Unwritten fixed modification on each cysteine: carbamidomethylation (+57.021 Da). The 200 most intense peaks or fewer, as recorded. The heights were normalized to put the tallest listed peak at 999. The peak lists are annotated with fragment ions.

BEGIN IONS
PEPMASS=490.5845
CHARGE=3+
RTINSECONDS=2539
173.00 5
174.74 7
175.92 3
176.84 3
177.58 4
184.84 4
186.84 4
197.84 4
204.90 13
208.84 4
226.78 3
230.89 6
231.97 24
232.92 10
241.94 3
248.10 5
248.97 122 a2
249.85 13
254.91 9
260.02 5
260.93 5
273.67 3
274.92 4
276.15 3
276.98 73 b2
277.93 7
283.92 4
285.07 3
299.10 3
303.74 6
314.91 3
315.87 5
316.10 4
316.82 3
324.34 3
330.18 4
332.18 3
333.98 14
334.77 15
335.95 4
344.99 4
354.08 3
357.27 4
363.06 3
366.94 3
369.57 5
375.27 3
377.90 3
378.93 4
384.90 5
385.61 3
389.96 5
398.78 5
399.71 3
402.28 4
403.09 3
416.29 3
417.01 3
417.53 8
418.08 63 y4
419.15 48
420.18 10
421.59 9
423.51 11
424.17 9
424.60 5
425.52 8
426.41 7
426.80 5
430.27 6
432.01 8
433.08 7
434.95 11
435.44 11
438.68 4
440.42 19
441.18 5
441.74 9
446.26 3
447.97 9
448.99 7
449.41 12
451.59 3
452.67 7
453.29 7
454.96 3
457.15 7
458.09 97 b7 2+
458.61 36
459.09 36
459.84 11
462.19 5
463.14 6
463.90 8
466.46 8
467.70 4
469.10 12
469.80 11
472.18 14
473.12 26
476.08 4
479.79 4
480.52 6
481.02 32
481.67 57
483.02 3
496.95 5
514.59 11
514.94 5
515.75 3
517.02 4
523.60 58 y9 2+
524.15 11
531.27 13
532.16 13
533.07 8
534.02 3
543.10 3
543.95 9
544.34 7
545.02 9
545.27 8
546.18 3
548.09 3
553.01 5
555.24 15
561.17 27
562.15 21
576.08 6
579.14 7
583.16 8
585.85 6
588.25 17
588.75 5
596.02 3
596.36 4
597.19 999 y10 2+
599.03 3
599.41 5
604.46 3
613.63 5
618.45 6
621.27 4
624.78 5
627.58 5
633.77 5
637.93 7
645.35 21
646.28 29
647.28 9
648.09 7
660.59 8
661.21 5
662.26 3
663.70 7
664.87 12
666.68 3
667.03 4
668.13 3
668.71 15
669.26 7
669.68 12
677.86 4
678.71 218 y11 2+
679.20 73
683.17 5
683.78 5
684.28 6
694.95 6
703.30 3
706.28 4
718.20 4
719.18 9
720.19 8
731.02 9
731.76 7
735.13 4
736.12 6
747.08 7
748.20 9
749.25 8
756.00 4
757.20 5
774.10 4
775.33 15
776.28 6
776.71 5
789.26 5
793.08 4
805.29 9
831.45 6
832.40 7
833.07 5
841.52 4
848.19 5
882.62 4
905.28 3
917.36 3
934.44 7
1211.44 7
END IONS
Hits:
1. IYFEAYQHGTLK (confidence 99%)
Modified residues: none
Elemental formula: C70H100N16O19
Mass error: -2.3 ppm
Intensity explained: 51%
Precursor neutral mass: 1468.732 Da

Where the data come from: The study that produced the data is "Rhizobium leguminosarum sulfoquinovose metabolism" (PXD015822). The biological material was derived from Rhizobium cf. leguminosarum. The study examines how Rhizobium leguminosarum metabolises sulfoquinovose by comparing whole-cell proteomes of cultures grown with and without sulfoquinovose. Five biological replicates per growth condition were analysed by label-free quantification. Sample details: material: whole cell lysate; treatment: sulfoquinovose. Peptides were produced with trypsin as the protease. Tandem mass spectra were obtained on LTQ Orbitrap Elite by means of CID fragmentation. Fragment masses are of low resolution, good to about 0.5 m/z.